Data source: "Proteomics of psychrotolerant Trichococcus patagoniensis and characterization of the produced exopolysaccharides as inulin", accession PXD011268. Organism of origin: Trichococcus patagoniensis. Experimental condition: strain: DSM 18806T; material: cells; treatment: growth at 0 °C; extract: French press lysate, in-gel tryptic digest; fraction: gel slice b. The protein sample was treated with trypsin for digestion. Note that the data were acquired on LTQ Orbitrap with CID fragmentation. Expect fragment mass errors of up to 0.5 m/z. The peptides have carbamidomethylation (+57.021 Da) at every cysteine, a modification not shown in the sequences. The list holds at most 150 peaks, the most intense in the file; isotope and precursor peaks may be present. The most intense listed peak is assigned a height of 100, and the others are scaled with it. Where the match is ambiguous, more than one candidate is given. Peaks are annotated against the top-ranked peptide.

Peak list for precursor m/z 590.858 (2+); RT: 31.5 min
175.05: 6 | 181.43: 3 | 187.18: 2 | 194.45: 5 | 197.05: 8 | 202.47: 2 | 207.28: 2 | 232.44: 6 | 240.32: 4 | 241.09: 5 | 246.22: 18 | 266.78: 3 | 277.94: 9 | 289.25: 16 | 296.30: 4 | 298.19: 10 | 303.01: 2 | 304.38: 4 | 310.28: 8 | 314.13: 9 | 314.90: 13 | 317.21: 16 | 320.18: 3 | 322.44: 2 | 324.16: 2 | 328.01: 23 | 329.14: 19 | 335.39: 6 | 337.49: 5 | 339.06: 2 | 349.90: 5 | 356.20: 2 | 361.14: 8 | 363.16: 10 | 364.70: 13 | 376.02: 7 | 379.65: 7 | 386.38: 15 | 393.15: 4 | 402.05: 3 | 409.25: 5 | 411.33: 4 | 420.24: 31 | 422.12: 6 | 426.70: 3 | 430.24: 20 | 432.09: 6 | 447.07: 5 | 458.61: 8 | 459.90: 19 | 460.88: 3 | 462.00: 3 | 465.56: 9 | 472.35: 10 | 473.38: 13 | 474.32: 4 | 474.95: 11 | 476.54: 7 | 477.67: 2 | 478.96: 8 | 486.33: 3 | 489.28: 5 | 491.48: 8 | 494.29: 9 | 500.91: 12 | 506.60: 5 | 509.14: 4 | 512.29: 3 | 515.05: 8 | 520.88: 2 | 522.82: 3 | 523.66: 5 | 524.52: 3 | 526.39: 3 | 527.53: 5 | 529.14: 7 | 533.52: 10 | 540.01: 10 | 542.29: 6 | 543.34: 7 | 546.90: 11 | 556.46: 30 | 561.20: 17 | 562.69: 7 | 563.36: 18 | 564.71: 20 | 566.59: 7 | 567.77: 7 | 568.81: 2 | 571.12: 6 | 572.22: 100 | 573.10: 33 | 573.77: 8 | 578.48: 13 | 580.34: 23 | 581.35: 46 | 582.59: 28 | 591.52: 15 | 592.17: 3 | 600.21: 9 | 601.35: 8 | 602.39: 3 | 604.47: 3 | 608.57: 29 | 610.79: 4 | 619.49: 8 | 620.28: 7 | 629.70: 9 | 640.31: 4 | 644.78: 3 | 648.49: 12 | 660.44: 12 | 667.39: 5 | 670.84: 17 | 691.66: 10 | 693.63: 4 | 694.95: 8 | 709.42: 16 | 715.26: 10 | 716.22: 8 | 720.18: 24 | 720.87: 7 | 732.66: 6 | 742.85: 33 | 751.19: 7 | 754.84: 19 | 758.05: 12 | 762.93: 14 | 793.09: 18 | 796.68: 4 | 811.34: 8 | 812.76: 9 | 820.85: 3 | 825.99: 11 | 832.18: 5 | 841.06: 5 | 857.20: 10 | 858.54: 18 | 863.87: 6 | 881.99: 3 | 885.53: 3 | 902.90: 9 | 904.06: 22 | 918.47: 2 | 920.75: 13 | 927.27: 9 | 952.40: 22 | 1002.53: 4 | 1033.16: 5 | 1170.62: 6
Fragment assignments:
- y1, 175.05
- a2, 197.05
- y2, 246.22
- a3, 296.30
- y3, 317.21
- b3, 324.16
- y8-H2O(2+), 420.24
- y4, 430.24
- y9(2+), 478.96
- y5, 543.34
- b5-H2O, 563.36
- b5, 581.35
- y6, 600.21
- b9-NH3, 918.47
Candidates, best first:
1) [Gln->pyro-Glu]-QIVEKGLLAAR	99%
Formula: C53H93N15O15
Calculated monoisotopic mass: 1179.6976 Da
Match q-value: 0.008
Species: Trichococcus patagoniensis
Observed mass: 1179.701 Da
Order not fixed by the main ion series: Q1-I2, E4-K5